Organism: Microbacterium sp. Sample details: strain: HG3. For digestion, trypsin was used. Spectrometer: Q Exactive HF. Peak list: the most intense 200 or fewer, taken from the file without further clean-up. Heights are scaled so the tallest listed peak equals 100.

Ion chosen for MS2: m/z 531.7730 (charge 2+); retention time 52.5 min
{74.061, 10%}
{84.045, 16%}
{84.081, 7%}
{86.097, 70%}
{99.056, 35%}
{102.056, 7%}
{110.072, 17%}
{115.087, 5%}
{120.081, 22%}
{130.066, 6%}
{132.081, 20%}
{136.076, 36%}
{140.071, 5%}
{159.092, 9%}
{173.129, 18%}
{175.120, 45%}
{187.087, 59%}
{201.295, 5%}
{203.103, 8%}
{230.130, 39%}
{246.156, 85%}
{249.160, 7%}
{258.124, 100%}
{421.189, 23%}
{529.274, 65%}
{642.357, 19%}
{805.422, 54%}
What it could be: {"AWYIPADAR": "99%"}
Elemental formula: C50H71N13O13; Mass error: +1.9 ppm; Backbone bonds with an ion: 5 of 8; Neutral mass: 1061.531 Da
Peak labels: L/I immonium (86.097) | Y immonium (136.076) | W immonium (159.092) | y1 (175.120) | a2 (230.130) | y2 (246.156) | b2 (258.124) | b3 (421.189) | y5 (529.274) | y6 (642.357) | y7 (805.422)